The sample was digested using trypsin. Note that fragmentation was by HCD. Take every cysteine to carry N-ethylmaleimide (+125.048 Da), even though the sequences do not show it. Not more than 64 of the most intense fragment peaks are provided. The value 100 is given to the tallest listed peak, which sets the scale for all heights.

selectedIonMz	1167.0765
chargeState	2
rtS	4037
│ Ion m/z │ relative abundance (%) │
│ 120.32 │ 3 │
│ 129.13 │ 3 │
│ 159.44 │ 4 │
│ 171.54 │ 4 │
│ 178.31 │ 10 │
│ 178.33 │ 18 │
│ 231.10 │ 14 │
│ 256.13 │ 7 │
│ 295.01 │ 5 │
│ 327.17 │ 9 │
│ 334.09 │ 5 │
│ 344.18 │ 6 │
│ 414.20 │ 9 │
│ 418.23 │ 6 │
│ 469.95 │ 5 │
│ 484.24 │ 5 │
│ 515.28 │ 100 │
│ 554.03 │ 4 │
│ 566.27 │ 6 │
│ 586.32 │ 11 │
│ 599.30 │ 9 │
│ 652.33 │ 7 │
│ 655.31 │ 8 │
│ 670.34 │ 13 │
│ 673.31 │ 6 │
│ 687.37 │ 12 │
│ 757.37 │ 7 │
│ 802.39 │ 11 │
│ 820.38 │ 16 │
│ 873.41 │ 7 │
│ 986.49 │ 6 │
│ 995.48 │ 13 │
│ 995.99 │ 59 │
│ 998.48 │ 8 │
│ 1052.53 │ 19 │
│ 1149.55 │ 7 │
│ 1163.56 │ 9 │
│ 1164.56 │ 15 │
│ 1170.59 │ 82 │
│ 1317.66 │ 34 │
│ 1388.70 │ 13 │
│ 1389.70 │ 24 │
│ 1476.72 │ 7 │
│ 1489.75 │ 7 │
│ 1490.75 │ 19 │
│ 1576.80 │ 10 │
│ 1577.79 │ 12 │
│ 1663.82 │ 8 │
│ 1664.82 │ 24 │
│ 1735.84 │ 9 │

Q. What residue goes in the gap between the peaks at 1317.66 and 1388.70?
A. Taking the difference yields 71.04, in agreement with alanine (A), residue mass 71.04.

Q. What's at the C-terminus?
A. Lysine, K.

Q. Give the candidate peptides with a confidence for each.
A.
1) TELPSAASSTAFPSLADTAPPSSK - secure, 99%

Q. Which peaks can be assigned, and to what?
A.
| m/z | ion |
|---|---|
| 418.23 | y(4) |
| 515.28 | y(5) |
| 586.32 | y(6) |
| 687.37 | y(7) |
| 802.39 | y(8) |
| 1170.59 | y(12) |
| 1317.66 | y(13) |
| 1388.70 | y(14) |
| 1489.75 | y(15) |
| 1576.80 | y(16) |
| 1663.82 | y(17) |
| 995.48 | y(21)(2+) |
| 231.10 | b(2) |
| 344.18 | b(3) |
| 599.30 | b(6) |
| 670.34 | b(7) |
| 757.37 | b(8) |
| 1163.56 | b(12) |
| 986.49 | y(21)-H2O(2+) |
| 652.33 | b(7)-H2O |
| 998.48 | b(11)-H2O |
| 256.13 | internal-PSA |
| 327.17 | internal-PSAA |
| 414.20 | internal-PSAAS |
| 484.24 | internal-PSLAD |
| 1577.79 | y(16) 13C |

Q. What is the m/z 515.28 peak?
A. The ion y(5) gives the peak at m/z 515.28; it corresponds to the last 5 residues (PPSSK), charge 1+.

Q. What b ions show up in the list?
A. b2, b3, b6, b7, b8 and b12.

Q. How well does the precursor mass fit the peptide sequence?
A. Computed m/z 1167.0790, giving -2.1 ppm error.

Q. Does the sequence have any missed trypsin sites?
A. Missed cleavages: none.